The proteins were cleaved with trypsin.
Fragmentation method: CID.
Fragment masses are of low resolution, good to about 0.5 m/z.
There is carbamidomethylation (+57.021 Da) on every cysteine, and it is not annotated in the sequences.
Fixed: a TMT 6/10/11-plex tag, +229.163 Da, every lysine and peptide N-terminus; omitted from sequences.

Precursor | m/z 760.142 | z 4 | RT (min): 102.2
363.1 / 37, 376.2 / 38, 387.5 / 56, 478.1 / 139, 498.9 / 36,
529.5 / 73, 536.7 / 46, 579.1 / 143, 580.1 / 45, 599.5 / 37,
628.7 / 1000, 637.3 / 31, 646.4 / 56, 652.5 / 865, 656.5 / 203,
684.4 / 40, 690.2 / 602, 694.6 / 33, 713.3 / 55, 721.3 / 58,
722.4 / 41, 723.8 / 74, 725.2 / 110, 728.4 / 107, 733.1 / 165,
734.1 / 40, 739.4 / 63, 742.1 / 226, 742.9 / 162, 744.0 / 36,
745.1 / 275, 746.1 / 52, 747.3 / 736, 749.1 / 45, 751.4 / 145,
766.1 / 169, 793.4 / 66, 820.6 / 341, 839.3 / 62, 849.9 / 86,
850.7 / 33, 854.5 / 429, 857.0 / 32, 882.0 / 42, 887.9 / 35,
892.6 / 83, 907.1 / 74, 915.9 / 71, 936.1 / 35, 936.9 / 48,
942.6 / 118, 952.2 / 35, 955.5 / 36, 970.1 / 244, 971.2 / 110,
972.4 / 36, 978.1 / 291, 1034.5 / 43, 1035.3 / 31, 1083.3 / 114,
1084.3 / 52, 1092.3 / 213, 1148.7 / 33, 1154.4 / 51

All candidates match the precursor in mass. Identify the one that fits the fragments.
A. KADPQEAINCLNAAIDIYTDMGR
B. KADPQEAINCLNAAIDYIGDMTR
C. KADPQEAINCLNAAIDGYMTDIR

A, namely KADPQEAINCLNAAIDIYTDMGR. Matched fragment ions of the b and y series: 20 for A, 17 for B and 16 for C.

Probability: 0.99
Peak annotations: 363.1 = y3, 478.1 = y4, 579.1 = y5, 580.1 = y5 isotope, 656.5 = b8++, 725.2 = y6-NH3, 742.1 = y6, 849.9 = b11++, 942.6 = b13++, 952.2 = y8-H2O, 970.1 = y8, 971.2 = y8 isotope, 978.1 = b14++, 1034.5 = b15++, 1083.3 = y9, 1092.3 = b16++, 1154.4 = y10